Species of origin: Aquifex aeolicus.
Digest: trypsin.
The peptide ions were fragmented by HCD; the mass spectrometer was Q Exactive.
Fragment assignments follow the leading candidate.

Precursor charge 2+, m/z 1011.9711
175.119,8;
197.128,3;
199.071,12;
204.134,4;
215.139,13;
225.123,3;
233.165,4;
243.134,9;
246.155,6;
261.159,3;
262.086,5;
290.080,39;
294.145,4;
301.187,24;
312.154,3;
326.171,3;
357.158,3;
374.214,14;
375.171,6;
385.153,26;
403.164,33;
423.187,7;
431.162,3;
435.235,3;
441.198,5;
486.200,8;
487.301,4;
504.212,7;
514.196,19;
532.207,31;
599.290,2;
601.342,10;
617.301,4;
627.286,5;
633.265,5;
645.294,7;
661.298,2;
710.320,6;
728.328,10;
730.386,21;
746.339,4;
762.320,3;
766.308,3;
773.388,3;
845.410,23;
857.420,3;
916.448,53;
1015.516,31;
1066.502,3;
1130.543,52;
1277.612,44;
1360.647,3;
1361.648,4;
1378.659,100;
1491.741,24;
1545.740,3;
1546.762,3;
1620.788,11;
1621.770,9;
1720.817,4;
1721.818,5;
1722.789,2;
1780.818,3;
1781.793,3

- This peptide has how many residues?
  The peptide is 17 residues long.

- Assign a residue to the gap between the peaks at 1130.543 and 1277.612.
  They sit 147.069 apart, and that matches phenylalanine (F) (residue mass 147.068).

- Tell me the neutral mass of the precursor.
  With 1.00728 as the proton mass, (m/z − 1.00728) × 2 = 2021.928 Da.

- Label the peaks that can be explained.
  175.119 -> y1 +R, 246.155 -> y2 +A, 374.214 -> y3 +Q, 487.301 -> y4 +I, 601.342 -> y5 +N, 730.386 -> y6 +E, 845.410 -> y7 +D, 916.448 -> y8 +A, 1015.516 -> y9 +V, 1130.543 -> y10 +D, 1277.612 -> y11 +F, 1378.659 -> y12 +T, 1491.741 -> y13 +I, 1620.788 -> y14 +E, 1780.818 -> y15 +C(cam), 243.134 -> b2 +EI, 403.164 -> b3 +C(cam), 532.207 -> b4 +E, 645.294 -> b5 +I, 746.339 -> b6 +T, 1360.647 -> y12-H2O, 225.123 -> b2-H2O, 385.153 -> b3-H2O, 514.196 -> b4-H2O, 627.286 -> b5-H2O, 728.328 -> b6-H2O, 215.139 -> a2, 375.171 -> a3, 504.212 -> a4, 617.301 -> a5, 262.086 -> internal C(cam)E-CO, 290.080 -> internal C(cam)E, 1361.648 -> y12-H2O isotope

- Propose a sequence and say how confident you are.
  EIC(cam)EITFDVADENIQAR 99%

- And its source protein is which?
  Glutamine-dependent NAD(+) synthetase (nadE, O67091), residues 387 to 403.

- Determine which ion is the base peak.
  Ion: y12. m/z: 1378.659. Corresponds to the last 12 residues (TFDVADENIQAR), charge 1+.